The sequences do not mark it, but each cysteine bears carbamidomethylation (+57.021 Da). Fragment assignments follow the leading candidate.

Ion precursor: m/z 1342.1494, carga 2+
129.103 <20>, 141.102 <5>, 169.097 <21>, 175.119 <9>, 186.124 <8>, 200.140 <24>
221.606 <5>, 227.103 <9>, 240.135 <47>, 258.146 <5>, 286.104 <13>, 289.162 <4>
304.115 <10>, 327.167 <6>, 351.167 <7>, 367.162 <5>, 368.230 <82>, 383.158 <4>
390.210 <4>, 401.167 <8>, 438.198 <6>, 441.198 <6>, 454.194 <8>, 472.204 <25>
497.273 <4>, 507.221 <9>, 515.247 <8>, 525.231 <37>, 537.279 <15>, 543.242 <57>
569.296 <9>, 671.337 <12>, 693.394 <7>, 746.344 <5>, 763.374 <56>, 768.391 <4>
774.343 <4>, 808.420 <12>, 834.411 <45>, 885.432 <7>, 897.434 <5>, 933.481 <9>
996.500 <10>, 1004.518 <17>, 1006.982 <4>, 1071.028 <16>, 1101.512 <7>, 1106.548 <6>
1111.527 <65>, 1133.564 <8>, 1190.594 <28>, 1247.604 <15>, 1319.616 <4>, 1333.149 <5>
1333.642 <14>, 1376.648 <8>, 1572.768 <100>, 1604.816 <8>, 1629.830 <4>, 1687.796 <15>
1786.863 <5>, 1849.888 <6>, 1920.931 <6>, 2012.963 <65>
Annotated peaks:
y1 +R 175.119
y2 +N 289.162
y3 +T 390.210
y4 +F 537.279
y6 +PE 763.374
y7 +A 834.411
y8 +V 933.481
y9 +A 1004.518
y10 +E 1133.564
y11 +N 1247.604
y12 +E 1376.648
y14 +PV 1572.768
y15 +D 1687.796
y16 +V 1786.863
y18 +PE 2012.963
y18++ 1006.982
y19++ +K 1071.028
y20++ +A 1106.548
y22++ +PA 1190.594
b3 +SSE 304.115
b4 +P 401.167
b5 +A 472.204
b6 +A 543.242
b7 +K 671.337
b8 +P 768.391
b9 +E 897.434
b10 +V 996.500
b11 +D 1111.527
b18 1849.888
b19 +A 1920.931
y6-NH3 746.344
b3-H2O 286.104
b4-H2O 383.158
b5-H2O 454.194
b6-H2O 525.231
a6 515.247
p-H2O++ 1333.149
p-NH3++ 1333.642
internal PA-CO 141.102
internal PA 169.097
internal AK 200.140
internal EP 227.103
internal PAA 240.135
internal PAAK 368.230
internal PEVD 441.198
Best candidate: SSEPAAKPEVDPVENEAVAPEFTNR
Match confidence: 99%
Other contenders: none
Mods: none | Monoisotopic mass: 2682.2773 Da | Error: +2.6 ppm | Share of listed intensity explained: 87% | From protein: Large ribosomal subunit protein uL18m (MRPL18, Q9H0U6) | Location: 27-51 | Protein's organism: Homo sapiens | Order not fixed by the main ion series: S1-E3, P12-V13, P20-E21

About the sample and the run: The origin of the sample is Homo sapiens. Fragmentation technique: HCD.